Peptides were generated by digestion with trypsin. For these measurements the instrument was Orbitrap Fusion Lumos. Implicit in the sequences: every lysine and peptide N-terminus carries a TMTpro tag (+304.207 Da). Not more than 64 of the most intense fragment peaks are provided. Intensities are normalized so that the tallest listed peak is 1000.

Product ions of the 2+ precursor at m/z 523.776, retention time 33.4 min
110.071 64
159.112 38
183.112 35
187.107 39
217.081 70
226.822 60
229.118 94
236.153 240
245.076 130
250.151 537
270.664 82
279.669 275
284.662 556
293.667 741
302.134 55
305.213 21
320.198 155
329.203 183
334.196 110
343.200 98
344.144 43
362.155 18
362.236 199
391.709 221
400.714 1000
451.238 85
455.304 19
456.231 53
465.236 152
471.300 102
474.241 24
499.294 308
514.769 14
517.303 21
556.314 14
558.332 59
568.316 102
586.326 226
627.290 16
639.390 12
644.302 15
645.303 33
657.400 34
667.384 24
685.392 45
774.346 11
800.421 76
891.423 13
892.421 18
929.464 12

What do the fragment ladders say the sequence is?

Charge 2+ and m/z 523.776 put the neutral mass of the precursor at 1045.537 Da.

b-ion ladder, read starting at the N-terminus, from a single proton (1.007):
b1 362.236: +361.229 = G with the terminal +304.21
b2 499.294: +137.058 = H
b3 586.326: +87.032 = S
b4 685.392: +99.066 = V
b5 800.421: +115.029 = D
b6 929.464: +129.043 = E
Final b -> MH+ less water: 99.07 = V

For the matched peptide, GHSVDEV, the calculated mass is 1045.536 Da.

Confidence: almost certain
Annotated peaks: y3 at 362.155, b1 at 362.236, b2 at 499.294, b3 at 586.326, b4 at 685.392, b4++ at 343.200, b5 at 800.421, b5++ at 400.714, b6 at 929.464, b6++ at 465.236, y2-H2O at 229.118, y3-H2O at 344.144, b3-H2O at 568.316, b4-H2O at 667.384, b4-H2O++ at 334.196, b5-H2O++ at 391.709, b6-H2O++ at 456.231, a2 at 471.300, a3 at 558.332, a4 at 657.400, precursor-H2O++ at 514.769, SV-CO internal at 159.112, SV internal at 187.107, DE-CO internal at 217.081, DE internal at 245.076, SVD internal at 302.134, Imm-H at 110.071, intact tag at 305.213